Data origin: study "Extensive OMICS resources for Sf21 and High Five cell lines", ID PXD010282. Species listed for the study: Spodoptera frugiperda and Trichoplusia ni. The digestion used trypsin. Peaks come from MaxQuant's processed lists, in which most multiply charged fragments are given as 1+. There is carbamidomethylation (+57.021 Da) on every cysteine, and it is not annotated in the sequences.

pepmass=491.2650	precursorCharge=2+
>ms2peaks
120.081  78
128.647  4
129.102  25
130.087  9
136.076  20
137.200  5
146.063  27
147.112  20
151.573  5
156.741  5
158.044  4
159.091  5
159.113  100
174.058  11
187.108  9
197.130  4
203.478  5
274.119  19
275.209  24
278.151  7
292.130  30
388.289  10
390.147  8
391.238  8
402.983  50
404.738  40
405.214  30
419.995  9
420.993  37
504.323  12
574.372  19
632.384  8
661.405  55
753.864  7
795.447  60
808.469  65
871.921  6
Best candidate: (+42.01)-MFSWIKK (about even, 50%); else (+42.01)-MFSWLKK (about even, 50%)
Precursor neutral mass: 980.515 Da
Peak annotations under the best match:
immonium F 120.081
y1-H2O 129.102
y1-NH3 130.087
a1 146.063
y1 147.112
immonium W 159.091
b1 174.058
internal SW 274.119
y2 275.209
y3 388.289
b3-H2O 390.147
y6++ 404.738
y4 574.372
y5 661.405
y6 808.469